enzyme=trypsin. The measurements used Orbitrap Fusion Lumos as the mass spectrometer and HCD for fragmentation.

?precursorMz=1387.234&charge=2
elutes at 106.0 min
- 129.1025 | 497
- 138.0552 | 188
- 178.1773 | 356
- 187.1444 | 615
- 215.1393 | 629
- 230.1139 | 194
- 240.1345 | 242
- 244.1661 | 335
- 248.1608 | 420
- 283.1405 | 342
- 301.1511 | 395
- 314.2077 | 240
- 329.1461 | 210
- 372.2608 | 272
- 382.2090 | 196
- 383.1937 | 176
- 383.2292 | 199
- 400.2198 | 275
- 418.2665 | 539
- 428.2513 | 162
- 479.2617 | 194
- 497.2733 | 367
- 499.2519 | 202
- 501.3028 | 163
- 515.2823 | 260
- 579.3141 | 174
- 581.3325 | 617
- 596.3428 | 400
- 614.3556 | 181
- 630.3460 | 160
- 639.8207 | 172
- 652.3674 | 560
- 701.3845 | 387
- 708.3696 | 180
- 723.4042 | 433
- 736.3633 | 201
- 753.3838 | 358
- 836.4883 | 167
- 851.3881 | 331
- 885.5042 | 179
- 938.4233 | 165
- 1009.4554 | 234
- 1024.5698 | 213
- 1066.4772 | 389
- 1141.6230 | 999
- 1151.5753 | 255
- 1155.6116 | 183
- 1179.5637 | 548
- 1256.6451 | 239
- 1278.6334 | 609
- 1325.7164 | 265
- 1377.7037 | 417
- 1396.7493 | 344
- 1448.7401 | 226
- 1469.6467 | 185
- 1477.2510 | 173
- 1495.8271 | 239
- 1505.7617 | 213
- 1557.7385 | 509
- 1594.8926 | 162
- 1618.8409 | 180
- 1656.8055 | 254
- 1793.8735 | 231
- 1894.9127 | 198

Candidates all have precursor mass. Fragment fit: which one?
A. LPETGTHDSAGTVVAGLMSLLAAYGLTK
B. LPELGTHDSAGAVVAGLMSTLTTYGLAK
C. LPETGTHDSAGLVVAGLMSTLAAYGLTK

Option C: LPETGTHDSAGLVVAGLMSTLAAYGLTK.

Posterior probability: 99%
Fragment matches:
mz,ion
129.1025,y1-H2O
187.1444,int TL-CO
215.1393,int TL
248.1608,y2
418.2665,y4
581.3325,y5
652.3674,y6
708.3696,a7
723.4042,y7
736.3633,b7
753.3838,b16(2+)
836.4883,y8
851.3881,b8
938.4233,b9
1009.4554,b10
1024.5698,y10
1066.4772,b11
1151.5753,a12
1155.6116,y11
1179.5637,b12
1278.6334,b13
1325.7164,y13
1377.7037,b14
1396.7493,y14
1448.7401,b15
1495.8271,y15
1505.7617,b16
1594.8926,y16
1618.8409,b17